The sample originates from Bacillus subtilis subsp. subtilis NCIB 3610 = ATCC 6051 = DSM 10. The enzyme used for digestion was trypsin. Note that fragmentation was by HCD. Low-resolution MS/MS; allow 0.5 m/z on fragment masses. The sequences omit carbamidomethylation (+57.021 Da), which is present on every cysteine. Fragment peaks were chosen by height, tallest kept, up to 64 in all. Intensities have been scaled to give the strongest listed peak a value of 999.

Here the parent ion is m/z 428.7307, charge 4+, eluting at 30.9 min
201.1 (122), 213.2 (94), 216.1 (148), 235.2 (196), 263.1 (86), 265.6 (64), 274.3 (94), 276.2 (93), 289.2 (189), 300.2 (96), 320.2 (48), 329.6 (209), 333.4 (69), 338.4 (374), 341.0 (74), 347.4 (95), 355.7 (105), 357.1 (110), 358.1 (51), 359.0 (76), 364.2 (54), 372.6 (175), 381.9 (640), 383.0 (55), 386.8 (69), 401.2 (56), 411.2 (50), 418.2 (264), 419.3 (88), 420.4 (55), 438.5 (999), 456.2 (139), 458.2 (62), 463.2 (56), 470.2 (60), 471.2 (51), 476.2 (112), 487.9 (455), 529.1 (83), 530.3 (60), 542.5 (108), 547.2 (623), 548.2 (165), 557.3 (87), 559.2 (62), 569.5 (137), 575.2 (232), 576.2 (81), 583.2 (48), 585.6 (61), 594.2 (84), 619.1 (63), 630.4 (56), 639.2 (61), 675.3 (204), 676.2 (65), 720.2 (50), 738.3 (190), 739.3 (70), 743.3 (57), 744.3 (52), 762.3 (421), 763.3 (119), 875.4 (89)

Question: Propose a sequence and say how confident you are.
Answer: FKAEVYVLSKEEGGR, 0.99

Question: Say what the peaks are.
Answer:
438.5 y8²⁺
381.9 y7²⁺
547.2 y5
487.9 y9²⁺
762.3 y7
338.4 y6²⁺
418.2 y4
575.2 b5
675.3 y6
738.3 b6
289.2 y3
372.6 y7-H2O²⁺
548.2 y5+i
456.2 y12³⁺
569.5 y10²⁺
763.3 y7+i
476.2 b4
276.2 b2
875.4 y8
557.3 b5-H2O
576.2 b5+i
739.3 b6+i
676.2 y6+i
458.2 b4-H2O
401.2 y4-NH3
720.2 b6-H2O
583.2 b10²⁺

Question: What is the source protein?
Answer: Elongation factor Tu (tuf, P33166), residues 307 to 321.

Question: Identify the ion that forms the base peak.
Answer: The ion y8²⁺ gives the peak at m/z 438.5; it corresponds to the last 8 residues (LSKEEGGR), charge 2+.

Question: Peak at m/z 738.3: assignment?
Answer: m/z 738.3 = b6; the first 6 residues (FKAEVY), charge 1+.

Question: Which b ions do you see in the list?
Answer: b2, b4, b5, b6 and b10.